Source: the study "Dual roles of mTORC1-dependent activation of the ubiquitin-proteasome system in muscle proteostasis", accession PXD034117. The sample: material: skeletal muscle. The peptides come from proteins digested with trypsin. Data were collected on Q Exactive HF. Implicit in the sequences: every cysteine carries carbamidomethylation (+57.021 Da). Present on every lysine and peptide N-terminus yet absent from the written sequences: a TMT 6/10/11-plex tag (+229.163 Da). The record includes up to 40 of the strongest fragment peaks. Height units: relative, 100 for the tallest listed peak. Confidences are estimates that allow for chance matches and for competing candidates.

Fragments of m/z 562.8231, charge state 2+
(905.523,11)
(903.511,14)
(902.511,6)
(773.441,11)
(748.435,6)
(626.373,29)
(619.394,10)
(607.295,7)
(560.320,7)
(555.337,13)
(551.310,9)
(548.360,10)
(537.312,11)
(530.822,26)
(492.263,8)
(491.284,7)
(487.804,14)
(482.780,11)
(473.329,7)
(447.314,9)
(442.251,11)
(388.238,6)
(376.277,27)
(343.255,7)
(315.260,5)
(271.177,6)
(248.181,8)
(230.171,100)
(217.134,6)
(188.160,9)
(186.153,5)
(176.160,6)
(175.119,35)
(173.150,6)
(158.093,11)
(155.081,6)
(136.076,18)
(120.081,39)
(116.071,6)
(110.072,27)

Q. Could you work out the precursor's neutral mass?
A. The neutral mass is 1123.632 Da, from (m/z − 1.00728) × 2.

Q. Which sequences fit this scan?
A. M[Oxidation]ELAFLR
Confidence: 0.99

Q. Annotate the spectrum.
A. 120.081 -> immonium F, 158.093 -> y_1-NH3, 175.119 -> y_1, 230.171 -> tag ion, 271.177 -> y_2-NH3, 442.251 -> b_2-CH4SO, 530.822 -> parent-CH4SO^2+, 555.337 -> b_3-CH4SO, 619.394 -> y_5, 626.373 -> b_4-CH4SO, 748.435 -> y_6, 773.441 -> b_5-CH4SO

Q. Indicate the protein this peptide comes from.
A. Myomesin-3 (Myom3, A2ABU4), residues 111 to 117.